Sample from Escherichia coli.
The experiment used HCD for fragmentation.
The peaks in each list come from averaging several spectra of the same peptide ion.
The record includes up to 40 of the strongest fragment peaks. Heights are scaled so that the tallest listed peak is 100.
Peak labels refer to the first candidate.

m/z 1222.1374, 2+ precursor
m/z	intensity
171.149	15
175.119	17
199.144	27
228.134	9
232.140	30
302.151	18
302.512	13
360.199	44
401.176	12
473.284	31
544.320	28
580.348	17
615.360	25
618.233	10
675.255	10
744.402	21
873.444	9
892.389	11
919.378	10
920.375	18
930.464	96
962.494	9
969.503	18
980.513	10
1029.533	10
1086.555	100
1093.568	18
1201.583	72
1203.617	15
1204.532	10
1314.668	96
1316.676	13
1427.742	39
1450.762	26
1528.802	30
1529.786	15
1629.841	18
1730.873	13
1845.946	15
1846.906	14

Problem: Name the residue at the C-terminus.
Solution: Arginine, i.e. R.

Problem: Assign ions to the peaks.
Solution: 175.119 y1 +R | 232.140 y2 +G | 360.199 y3 +Q | 473.284 y4 +I | 544.320 y5 +A | 615.360 y6 +A | 744.402 y7 +E | 873.444 y8 +E | 930.464 y9 +G | 1029.533 y10 +V | 1086.555 y11 +G | 1201.583 y12 +D | 1314.668 y13 +I | 1427.742 y14 +I | 1528.802 y15 +T | 1629.841 y16 +T | 199.144 b2 +VV | 171.149 a2 | 228.134 internal IN | 1529.786 y15 isotope

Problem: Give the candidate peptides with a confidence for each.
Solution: VVINKD(co2)TTTIIDGVGEEAAIQGR, probability 99%

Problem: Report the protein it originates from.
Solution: Chaperonin GroEL (groEL, P0A6F5), residues 323 to 345.